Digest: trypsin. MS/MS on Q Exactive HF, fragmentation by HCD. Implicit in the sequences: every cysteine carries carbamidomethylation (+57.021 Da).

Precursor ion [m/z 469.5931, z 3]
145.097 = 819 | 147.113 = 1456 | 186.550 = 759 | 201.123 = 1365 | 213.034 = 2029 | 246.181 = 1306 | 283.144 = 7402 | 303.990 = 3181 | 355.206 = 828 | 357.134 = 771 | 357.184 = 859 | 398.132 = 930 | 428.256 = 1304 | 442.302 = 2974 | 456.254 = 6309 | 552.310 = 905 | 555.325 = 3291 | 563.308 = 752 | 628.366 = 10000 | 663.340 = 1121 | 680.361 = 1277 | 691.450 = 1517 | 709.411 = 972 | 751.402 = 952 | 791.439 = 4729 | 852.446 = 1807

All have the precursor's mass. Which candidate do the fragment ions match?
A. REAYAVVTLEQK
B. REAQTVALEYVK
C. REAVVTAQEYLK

C; REAVVTAQEYLK.

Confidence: confident
Fragment annotation: b_4 = 456.25; b_5 = 555.33; y_7 = 852.45; y_1 = 147.11; y_5 = 680.36; y_5-NH3 = 663.34; y_6 = 751.40; y_4 = 552.31; b_3 = 357.18; b_7-H2O++ = 355.21